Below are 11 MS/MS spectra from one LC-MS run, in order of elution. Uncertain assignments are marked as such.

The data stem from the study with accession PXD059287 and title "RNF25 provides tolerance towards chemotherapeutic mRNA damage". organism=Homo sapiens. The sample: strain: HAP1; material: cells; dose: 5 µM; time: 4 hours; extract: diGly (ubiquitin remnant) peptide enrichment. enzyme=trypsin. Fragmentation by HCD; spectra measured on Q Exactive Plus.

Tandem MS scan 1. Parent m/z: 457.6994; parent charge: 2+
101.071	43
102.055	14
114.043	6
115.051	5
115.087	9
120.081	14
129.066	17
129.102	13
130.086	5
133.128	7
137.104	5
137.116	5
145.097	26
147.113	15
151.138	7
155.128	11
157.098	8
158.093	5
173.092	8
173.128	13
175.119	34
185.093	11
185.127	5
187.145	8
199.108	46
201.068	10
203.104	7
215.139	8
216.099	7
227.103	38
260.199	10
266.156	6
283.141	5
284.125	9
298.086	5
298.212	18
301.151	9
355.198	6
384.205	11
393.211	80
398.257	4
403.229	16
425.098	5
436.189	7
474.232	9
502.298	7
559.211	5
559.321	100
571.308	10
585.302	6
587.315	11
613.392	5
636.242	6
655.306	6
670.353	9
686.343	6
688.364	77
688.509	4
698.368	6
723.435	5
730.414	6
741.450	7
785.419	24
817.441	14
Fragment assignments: [(185.127, "y1 +R[+10.0083]"), (298.212, "y2 +L"), (571.308, "y5 +SAD"), (686.343, "y6 +D"), (201.068, "a1")]
Ranked matches:
1. C[+125.0477]DSADLR[+10.0083]	0.50

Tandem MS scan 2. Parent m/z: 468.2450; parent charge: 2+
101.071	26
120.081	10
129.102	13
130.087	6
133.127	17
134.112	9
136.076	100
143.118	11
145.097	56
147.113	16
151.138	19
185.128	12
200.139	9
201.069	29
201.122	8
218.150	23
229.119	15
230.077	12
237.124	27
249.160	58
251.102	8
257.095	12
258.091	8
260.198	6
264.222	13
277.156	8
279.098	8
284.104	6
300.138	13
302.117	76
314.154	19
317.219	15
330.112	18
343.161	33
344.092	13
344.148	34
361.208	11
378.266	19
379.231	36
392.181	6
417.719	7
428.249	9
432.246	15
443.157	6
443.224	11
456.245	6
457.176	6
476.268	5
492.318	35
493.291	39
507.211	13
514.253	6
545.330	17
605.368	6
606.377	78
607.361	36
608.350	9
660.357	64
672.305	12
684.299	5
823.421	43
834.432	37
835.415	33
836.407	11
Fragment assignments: [(151.138, "y1 +K[+4.0251]"), (264.222, "y2 +L"), (378.266, "y3 +N"), (493.291, "y4 +D"), (606.377, "y5 +L"), (834.432, "y6 +C[+125.0477]"), (417.719, "y6²⁺"), (330.112, "b2 +TC[+125.0477]"), (133.127, "y1-H2O"), (134.112, "y1-NH3"), (476.268, "y4-NH3"), (302.117, "a2"), (343.161, "int(LDN)"), (456.245, "int(LDNL)"), (457.176, "int(C[+125.0477]LD)")]
Ranked matches:
1. TC[+125.0477]LDNLK[+4.0251]	0.90
Protein's organism: Homo sapiens

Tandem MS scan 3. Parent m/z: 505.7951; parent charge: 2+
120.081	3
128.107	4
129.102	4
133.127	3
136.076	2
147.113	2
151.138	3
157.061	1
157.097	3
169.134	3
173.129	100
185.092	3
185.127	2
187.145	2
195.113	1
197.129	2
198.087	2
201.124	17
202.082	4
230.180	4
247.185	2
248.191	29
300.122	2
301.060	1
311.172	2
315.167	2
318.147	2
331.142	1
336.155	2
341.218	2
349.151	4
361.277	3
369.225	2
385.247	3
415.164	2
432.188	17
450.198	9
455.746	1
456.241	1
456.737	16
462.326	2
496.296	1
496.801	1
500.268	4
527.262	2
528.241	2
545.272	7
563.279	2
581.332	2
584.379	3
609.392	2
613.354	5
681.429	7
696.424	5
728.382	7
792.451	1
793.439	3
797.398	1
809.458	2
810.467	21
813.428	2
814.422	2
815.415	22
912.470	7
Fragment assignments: [(151.138, "y1 +K[Label:2H(4)]"), (248.191, "y2 +P"), (361.277, "y3 +I"), (462.326, "y4 +T"), (609.392, "y5 +F"), (696.424, "y6 +S"), (810.467, "y7 +N"), (201.124, "b2 +TV"), (315.167, "b3 +N"), (133.127, "y1-H2O"), (230.180, "y2-H2O"), (792.451, "y7-H2O"), (793.439, "y7-NH3"), (173.129, "a2"), (202.082, "int(NS)"), (318.147, "int(SFT-H2O)"), (331.142, "int(NSF-H2O)"), (336.155, "int(SFT)"), (349.151, "int(NSF)"), (450.198, "int(NSFT)"), (120.081, "imm. F")]
Ranked matches:
1. TVNSFTIPK[Label:2H(4)]	0.99
Calculated mass: 1009.5746 Da | Matched intensity: 58% | Bonds covered: 7 of 8 | Protein's organism: Homo sapiens | Residues the ladder does not order: T1-V2

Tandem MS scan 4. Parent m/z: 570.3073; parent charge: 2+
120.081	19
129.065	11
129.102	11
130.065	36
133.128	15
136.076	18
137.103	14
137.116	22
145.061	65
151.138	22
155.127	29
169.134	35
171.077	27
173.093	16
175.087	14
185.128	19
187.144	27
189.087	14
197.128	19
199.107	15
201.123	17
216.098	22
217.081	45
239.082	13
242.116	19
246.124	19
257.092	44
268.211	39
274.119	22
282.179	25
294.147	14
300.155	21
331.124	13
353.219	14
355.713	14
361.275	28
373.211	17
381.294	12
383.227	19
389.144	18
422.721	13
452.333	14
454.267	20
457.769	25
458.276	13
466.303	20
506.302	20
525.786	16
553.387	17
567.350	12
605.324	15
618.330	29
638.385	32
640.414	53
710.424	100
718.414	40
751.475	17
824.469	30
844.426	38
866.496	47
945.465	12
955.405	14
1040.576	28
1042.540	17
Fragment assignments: [(185.128, "y1 +R[Label:13C(6)15N(4)]"), (282.179, "y2 +P"), (353.219, "y3 +A"), (466.303, "y4 +L"), (710.424, "y6 +PF"), (355.713, "y6²⁺"), (824.469, "y7 +N"), (217.081, "b2 +TD"), (189.087, "a2"), (120.081, "imm. F")]
Ranked matches:
1. TDVNPFLAPR[Label:13C(6)15N(4)]	0.99
Calculated mass: 1138.6010 Da | Matched intensity: 20% | Bonds covered: 7 of 9 | Protein's organism: Homo sapiens | Residues the ladder does not order: T1-D2, P5-F6

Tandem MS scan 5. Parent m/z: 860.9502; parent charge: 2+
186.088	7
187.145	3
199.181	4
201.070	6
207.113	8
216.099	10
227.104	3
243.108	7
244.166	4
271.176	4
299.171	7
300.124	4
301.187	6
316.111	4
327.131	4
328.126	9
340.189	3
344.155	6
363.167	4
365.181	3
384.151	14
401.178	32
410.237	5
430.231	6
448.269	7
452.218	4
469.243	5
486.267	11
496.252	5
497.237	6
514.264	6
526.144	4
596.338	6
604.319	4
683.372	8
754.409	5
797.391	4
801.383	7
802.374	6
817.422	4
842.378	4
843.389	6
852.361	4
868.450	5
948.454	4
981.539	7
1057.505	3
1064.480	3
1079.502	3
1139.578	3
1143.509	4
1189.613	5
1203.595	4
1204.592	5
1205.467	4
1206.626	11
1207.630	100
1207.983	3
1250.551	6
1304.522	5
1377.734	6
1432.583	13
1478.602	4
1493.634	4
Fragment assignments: [(410.237, "y4"), (596.338, "y6 +SV"), (683.372, "y7 +S"), (754.409, "y8 +A"), (868.450, "y9 +N"), (981.539, "y10 +L"), (1207.630, "y12 +PE"), (604.319, "y12²⁺"), (1377.734, "y14 +GI"), (216.099, "b2 +TN"), (344.155, "b3 +Q"), (401.178, "b4 +G"), (514.264, "b5 +I"), (1189.613, "y12-H2O"), (327.131, "b3-NH3"), (384.151, "b4-NH3"), (496.252, "b5-H2O"), (497.237, "b5-NH3"), (486.267, "a5"), (186.088, "int(QG)"), (227.104, "int(PE)"), (243.108, "int(NQ)"), (299.171, "int(QGI)"), (340.189, "int(IPE)")]
Ranked matches:
1. TNQGIPELNASSVGMAK[Label:2H(4)]	0.99
Calculated mass: 1719.8763 Da | Matched intensity: 58% | Bonds covered: 10 of 16 | Protein's organism: Homo sapiens | Residues the ladder does not order: T1-N2, P6-E7, S12-V13, G14-K17

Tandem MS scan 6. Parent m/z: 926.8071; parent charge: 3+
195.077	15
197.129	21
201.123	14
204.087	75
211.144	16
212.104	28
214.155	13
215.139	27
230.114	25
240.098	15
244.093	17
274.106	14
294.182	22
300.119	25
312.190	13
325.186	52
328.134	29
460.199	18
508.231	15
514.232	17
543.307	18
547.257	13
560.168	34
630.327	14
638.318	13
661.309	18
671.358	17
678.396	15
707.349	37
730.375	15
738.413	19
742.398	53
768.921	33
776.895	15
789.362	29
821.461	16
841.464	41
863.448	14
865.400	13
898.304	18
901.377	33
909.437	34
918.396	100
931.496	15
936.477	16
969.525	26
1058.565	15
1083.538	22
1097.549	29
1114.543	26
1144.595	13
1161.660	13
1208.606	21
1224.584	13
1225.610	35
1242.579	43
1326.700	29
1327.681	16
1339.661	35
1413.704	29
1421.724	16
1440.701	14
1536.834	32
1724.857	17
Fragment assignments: [(543.307, "y4"), (671.358, "y5 +Q"), (742.398, "y6 +A"), (841.464, "y7 +V"), (969.525, "y8 +Q"), (1326.700, "y11 +TQQ"), (1536.834, "y13 +PL"), (768.921, "y13²⁺"), (212.104, "b2 +NP"), (514.232, "b5 +STN"), (789.362, "b7 +FQ"), (918.396, "b8 +E"), (1242.579, "b11 +PVQ"), (1208.606, "y10-NH3"), (195.077, "b2-NH3"), (901.377, "b8-NH3"), (1224.584, "b11-H2O"), (294.182, "int(PLT-H2O)"), (312.190, "int(PLT)"), (325.186, "int(PVQ)")]
Ranked matches:
1. NPSTNFQEPVQPLTQQQVAQM[Oxidation]QLK[Label:13C(6)15N(2)]	0.90
Calculated mass: 2777.3898 Da | Matched intensity: 41% | Bonds covered: 11 of 23 | Protein's organism: Homo sapiens | Residues the ladder does not order: N1-P2, S3-N5, F6-Q7, P9-Q11, P12-L13, T14-Q16, M21-K24

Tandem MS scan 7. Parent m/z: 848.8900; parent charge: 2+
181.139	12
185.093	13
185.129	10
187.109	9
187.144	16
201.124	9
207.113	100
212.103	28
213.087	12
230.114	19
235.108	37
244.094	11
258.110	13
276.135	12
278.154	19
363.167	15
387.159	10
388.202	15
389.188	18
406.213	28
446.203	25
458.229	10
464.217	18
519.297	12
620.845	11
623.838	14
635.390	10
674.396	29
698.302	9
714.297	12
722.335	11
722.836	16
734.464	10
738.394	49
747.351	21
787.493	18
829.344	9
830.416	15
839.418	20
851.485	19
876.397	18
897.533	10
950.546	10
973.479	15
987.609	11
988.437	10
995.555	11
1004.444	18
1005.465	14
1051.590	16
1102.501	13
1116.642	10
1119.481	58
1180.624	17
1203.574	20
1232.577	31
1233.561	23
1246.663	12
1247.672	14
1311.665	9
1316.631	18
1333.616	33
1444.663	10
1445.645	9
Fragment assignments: [(278.154, "y2 +MK"), (406.213, "y3 +Q"), (519.297, "y4 +I"), (747.351, "y5 +C[+125.0477]"), (876.397, "y6 +E"), (1119.481, "y8 +DQ"), (1232.577, "y9 +L"), (1333.616, "y10 +T"), (235.108, "b2 +SF"), (363.167, "b3 +Q"), (464.217, "b4 +T"), (388.202, "y3-H2O"), (389.188, "y3-NH3"), (722.335, "y11-H2O²⁺"), (446.203, "b4-H2O"), (207.113, "a2"), (212.103, "int(QT-H2O)"), (230.114, "int(QT)"), (244.094, "int(DQ)"), (258.110, "int(QE)"), (276.135, "int(FQ)"), (458.229, "int(QTLD)"), (722.836, "y11-H2O²⁺ isotope")]
Ranked matches:
1. SFQTLDQEC[+125.0477]IQMK with an M+1 precursor	0.90
Protein's organism: Homo sapiens

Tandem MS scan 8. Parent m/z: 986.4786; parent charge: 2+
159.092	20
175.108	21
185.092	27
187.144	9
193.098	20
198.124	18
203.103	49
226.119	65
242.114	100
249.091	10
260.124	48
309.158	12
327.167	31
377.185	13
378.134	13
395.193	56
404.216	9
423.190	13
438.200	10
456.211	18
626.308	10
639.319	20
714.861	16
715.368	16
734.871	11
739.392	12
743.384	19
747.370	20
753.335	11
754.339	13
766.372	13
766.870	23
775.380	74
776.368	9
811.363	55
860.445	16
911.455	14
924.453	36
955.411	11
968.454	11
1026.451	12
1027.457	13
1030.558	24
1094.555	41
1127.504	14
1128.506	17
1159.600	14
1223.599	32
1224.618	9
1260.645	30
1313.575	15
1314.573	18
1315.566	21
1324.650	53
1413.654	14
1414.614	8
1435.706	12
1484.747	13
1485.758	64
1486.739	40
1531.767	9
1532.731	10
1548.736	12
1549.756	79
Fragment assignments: [(639.319, "y4"), (754.339, "y5 +D"), (811.363, "y6 +G"), (924.453, "y7 +L"), (1094.555, "y9 +GL"), (1223.599, "y10 +E"), (1324.650, "y11 +T"), (1549.756, "y13 +PQ"), (775.380, "y13²⁺"), (203.103, "b2 +TT"), (260.124, "b3 +G"), (423.190, "b4 +Y"), (747.370, "y6-CH4SO"), (860.445, "y7-CH4SO"), (1030.558, "y9-CH4SO"), (1159.600, "y10-CH4SO"), (1260.645, "y11-CH4SO"), (1485.758, "y13-CH4SO"), (1531.767, "y13-H2O"), (1532.731, "y13-NH3"), (743.384, "y13-CH4SO²⁺"), (766.372, "y13-H2O²⁺"), (766.870, "y13-NH3²⁺"), (185.092, "b2-H2O"), (242.114, "b3-H2O"), (175.108, "a2"), (395.193, "a4"), (198.124, "int(PQ-CO)"), (226.119, "int(PQ)"), (309.158, "int(PQT-H2O)"), (327.167, "int(PQT)"), (456.211, "int(PQTE)")]
Ranked matches:
1. TTGYPQTEGLLGDC[+125.0477]M[+15.9949]LK[+4.0251]	0.90
Protein's organism: Homo sapiens

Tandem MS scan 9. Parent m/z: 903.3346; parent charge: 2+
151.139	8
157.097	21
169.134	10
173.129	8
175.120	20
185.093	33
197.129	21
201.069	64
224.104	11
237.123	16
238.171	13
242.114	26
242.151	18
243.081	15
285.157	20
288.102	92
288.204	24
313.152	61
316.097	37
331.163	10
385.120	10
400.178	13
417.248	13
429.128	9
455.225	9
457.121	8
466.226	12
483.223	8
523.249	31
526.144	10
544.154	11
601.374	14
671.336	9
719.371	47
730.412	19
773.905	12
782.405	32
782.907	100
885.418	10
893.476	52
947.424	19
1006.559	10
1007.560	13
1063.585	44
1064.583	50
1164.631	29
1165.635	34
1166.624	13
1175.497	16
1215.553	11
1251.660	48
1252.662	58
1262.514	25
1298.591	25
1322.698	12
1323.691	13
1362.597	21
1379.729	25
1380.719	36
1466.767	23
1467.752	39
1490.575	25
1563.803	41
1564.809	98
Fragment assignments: [(151.139, "y1 +K[+4.0251]"), (238.171, "y2 +S"), (466.226, "y3 +C[+125.0477]"), (523.249, "y4 +G"), (719.371, "y6 +PV"), (947.424, "y7 +C[+125.0477]"), (1175.497, "y8 +C[+125.0477]"), (1262.514, "y9 +S"), (1490.575, "y10 +C[+125.0477]"), (316.097, "b2 +SC[+125.0477]"), (544.154, "b3 +C[+125.0477]"), (526.144, "b3-H2O"), (288.102, "a2")]
Ranked matches:
1. SC[+125.0477]C[+125.0477]SC[+125.0477]C[+125.0477]PVGC[+125.0477]SK[+4.0251]	0.90
Protein's organism: Homo sapiens

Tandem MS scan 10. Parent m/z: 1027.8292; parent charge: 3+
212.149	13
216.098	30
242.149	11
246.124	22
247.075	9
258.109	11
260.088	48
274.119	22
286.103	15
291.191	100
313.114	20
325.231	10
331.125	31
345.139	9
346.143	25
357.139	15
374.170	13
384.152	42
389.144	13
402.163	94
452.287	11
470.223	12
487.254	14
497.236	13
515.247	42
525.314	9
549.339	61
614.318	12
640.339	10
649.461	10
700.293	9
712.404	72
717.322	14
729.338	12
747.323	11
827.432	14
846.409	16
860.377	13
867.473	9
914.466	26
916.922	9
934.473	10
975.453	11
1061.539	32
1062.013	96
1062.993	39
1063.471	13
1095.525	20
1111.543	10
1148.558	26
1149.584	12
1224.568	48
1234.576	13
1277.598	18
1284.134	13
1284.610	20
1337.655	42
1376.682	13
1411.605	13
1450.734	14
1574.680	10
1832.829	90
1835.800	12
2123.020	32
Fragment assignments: [(242.149, "y2 +GR[+10.0083]"), (452.287, "y4 +PL"), (549.339, "y5 +P"), (712.404, "y6 +Y"), (827.432, "y7 +D"), (914.466, "y8 +S"), (1061.539, "y9 +F"), (1148.558, "y10 +S"), (1277.598, "y11 +E"), (1376.682, "y12 +V"), (1832.829, "y15 +PMC[+125.0477]"), (916.922, "y15²⁺"), (2123.020, "y18 +PGK[+8.0142]"), (1062.013, "y18²⁺"), (1111.543, "y19²⁺ +V"), (1234.576, "y21²⁺ +DM"), (1284.134, "y22²⁺ +V"), (260.088, "b3 +SGD"), (331.125, "b4 +A"), (402.163, "b5 +A"), (515.247, "b6 +I"), (614.318, "b7 +V"), (729.338, "b8 +D"), (860.377, "b9 +M"), (313.114, "b4-H2O"), (384.152, "b5-H2O"), (497.236, "b6-H2O"), (1095.525, "b12-H2O"), (374.170, "a5"), (487.254, "a6"), (247.075, "int(DM)"), (258.109, "int(DAA)"), (291.191, "int(PGK[+8.0142])"), (346.143, "int(VDM)")]
Ranked matches:
1. SGDAAIVDMVPGK[+8.0142]PMC[+125.0477]VESFSDYPPLGR[+10.0083]	0.90

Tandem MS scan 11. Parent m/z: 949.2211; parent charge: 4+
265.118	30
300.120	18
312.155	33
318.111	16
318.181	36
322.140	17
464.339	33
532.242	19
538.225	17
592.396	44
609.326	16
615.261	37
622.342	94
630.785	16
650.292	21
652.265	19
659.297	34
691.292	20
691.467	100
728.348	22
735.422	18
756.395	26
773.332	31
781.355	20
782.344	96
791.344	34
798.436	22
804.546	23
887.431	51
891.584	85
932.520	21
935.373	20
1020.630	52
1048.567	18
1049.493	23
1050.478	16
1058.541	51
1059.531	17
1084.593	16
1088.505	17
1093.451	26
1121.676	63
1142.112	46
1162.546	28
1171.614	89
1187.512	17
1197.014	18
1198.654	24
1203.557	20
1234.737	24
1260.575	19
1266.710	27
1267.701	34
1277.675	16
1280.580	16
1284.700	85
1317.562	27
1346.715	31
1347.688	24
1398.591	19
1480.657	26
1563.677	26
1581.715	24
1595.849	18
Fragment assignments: [(464.339, "y4"), (592.396, "y5 +Q"), (691.467, "y6 +V"), (804.546, "y7 +L"), (891.584, "y8 +S"), (1020.630, "y9 +E"), (1121.676, "y10 +T"), (1234.737, "y11 +L"), (1084.593, "y20²⁺"), (1142.112, "y21²⁺ +D"), (1198.654, "y22²⁺ +I"), (1277.675, "y24²⁺ +SA"), (265.118, "b2 +TY"), (322.140, "b3 +G"), (652.265, "b6 +NTD"), (935.373, "b9 +GPE"), (1093.451, "b11 +TG"), (1398.591, "b14 +FSA"), (1280.580, "b25²⁺"), (1187.512, "b23-H2O²⁺"), (532.242, "int(PETGF)")]
Ranked matches:
1. TYGNTDGPETGFSAIDTDER[Label:13C(6)]NSGPALTESLVQTLVK[Label:2H(4)]	0.90
Calculated mass: 3792.8575 Da | Matched intensity: 35% | Bonds covered: 17 of 35 | Protein's organism: Homo sapiens | Residues the ladder does not order: T1-Y2, N4-D6, G7-E9, T10-G11, S13-A14, T17-A25, T33-K36